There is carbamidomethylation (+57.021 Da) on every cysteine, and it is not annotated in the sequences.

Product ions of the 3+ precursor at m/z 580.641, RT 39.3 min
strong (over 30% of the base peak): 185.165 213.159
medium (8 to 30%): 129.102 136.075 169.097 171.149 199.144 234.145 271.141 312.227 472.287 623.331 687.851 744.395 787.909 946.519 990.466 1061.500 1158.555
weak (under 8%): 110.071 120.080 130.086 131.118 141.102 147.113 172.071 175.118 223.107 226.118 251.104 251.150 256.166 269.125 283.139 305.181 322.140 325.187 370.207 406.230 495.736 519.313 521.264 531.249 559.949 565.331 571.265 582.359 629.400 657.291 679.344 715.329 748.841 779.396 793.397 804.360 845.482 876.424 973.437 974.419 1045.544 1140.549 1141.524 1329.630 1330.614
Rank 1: VIVVGNPANT[Dehydrated]NCLTASK
Estimated confidence: good, 90%
Modifications: dehydration on T10; Backbone bonds with an ion: 13 of 16; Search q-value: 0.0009; Order not shown by the fragments: V1-I2, G5-N6, T10-N11
Peak assignments:
147.113: y1
234.145: y2
305.181: y3
406.230: y4
519.313: y5
679.344: y6
876.424: y8
990.466: y9
495.736: y9^2+
1061.500: y10
1158.555: y11
1329.630: y13
213.159: b2
312.227: b3
582.359: b6
129.102: y1-H2O
130.086: y1-NH3
973.437: y9-NH3
1140.549: y11-H2O
1141.524: y11-NH3
571.265: y11-NH3^2+
565.331: b6-NH3
185.165: a2
141.102: internal-PA-CO
169.097: internal-PA
171.149: internal-VV-CO
172.071: internal-GN
199.144: internal-VV
256.166: internal-VVG
269.125: internal-GNP
271.141: internal-VGN
283.139: internal-NPA
370.207: internal-VVGN

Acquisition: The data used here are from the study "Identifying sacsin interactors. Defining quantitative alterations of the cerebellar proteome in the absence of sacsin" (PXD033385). Organisms in this study: Homo sapiens and Mus musculus. Sample conditions: strain: C57BL/6; material: cerebellum; genotype: Sacs knockout; extract: whole tissue lysate (8 M urea); method: Orbitrap Exploris 480. Protease for the digest: trypsin. Fragmentation type: HCD.